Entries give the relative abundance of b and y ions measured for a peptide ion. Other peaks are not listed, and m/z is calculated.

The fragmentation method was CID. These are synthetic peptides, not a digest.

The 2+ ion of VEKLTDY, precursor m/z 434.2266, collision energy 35
(182.081 24.0) y1
(229.118 35.0) b2
(297.108 16.0) y2
(343.690 8.0) b6 2+
(357.213 3.0) b3
(398.156 5.0) y3
(470.297 5.0) b4
(511.240 5.0) y4
(571.345 12.0) b5
(639.335 100.0) y5
(686.372 37.0) b6
(768.377 31.0) y6

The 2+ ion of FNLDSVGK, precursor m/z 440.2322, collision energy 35
(147.113 2.0) y1
(204.134 16.0) y2
(262.119 71.0) b2
(303.203 4.0) y3
(375.203 12.0) b3
(390.235 22.0) y4
(490.230 4.0) b4
(505.262 45.0) y5
(618.346 100.0) y6
(676.330 3.0) b6
(732.389 20.0) y7
(733.352 9.0) b7

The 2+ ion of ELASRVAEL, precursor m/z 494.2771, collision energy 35
(243.134 100.0) b2
(261.145 48.6) y2
(314.171 8.6) b3
(328.690 5.7) b6 2+
(332.182 25.7) y3
(364.208 8.6) b7 2+
(373.214 22.9) y7 2+
(428.730 68.6) b8 2+
(429.756 2.9) y8 2+
(431.250 25.7) y4
(557.304 11.4) b5
(587.351 22.9) y5
(656.373 20.0) b6
(674.383 37.1) y6
(727.410 45.7) b7
(745.420 60.0) y7
(856.452 25.7) b8

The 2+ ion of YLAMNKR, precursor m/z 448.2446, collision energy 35
(175.119 7.0) y1
(274.652 1.0) y4 2+
(277.155 27.0) b2
(303.214 4.0) y2
(310.171 41.0) y5 2+
(348.192 9.0) b3
(361.189 1.0) b6 2+
(366.713 21.0) y6 2+
(417.257 27.0) y3
(479.232 1.0) b4
(548.297 23.0) y4
(593.275 1.0) b5
(619.334 100.0) y5
(721.370 2.0) b6
(732.419 4.0) y6

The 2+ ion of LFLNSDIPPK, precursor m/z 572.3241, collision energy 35
(244.166 6.0) y2
(261.160 24.0) b2
(285.168 1.0) y5 2+
(328.684 1.0) y6 2+
(341.218 100.0) y3
(374.244 5.0) b3
(442.248 4.0) y8 2+
(454.302 10.0) y4
(488.287 4.0) b4
(515.782 4.0) y9 2+
(656.361 7.0) y6
(690.346 9.0) b6
(770.404 21.0) y7
(803.430 50.0) b7
(883.488 63.0) y8
(900.483 3.0) b8
(997.535 1.0) b9
(1030.557 3.0) y9

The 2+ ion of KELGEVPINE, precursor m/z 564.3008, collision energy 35
(258.145 1.0) b2
(262.103 12.0) y2
(371.229 3.0) b3
(377.211 1.0) b7 2+
(433.753 2.0) b8 2+
(472.240 83.0) y4
(490.774 15.0) b9 2+
(557.293 10.0) b5
(571.309 13.0) y5
(656.361 100.0) b6
(753.414 2.0) b7
(757.373 2.0) y7
(866.498 31.0) b8
(870.457 2.0) y8
(980.541 13.0) b9

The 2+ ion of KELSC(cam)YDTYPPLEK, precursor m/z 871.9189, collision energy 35
(258.145 2.0) b2
(276.155 2.0) y2
(371.229 3.0) b3
(389.239 2.0) y3
(458.261 2.0) b4
(486.292 13.0) y4
(583.345 100.0) y5
(618.292 4.0) b5
(677.803 1.0) b11 2+
(734.345 2.0) b12 2+
(746.408 11.0) y6
(781.355 8.0) b6
(798.866 5.0) b13 2+
(807.871 2.0) y13 2+
(847.456 28.0) y7
(896.382 23.0) b7
(962.483 14.0) y8
(997.430 7.0) b8
(1125.546 15.0) y9
(1160.493 76.0) b9
(1257.546 6.0) b10
(1285.577 10.0) y10
(1354.598 2.0) b11
(1372.609 15.0) y11
(1467.682 10.0) b12
(1485.693 14.0) y12
(1596.725 8.0) b13
(1614.736 8.0) y13

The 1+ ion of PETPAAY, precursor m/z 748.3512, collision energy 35
(227.103 3.0) b2
(253.118 5.0) y2
(324.155 2.0) y3
(328.150 13.0) b3
(421.208 98.0) y4
(425.203 2.0) b4
(496.240 13.0) b5
(522.256 34.0) y5
(567.277 100.0) b6
(651.298 2.0) y6

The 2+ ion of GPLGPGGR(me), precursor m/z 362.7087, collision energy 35
(155.081 24.0) b2
(189.135 1.0) y1
(200.619 9.0) y4 2+
(229.130 2.0) y5 2+
(246.156 2.0) y2
(268.166 26.0) b3
(285.672 8.0) y6 2+
(303.178 2.0) y3
(325.187 30.0) b4
(334.198 12.0) y7 2+
(400.230 69.0) y4
(457.252 100.0) y5
(479.261 2.0) b6
(570.336 27.0) y6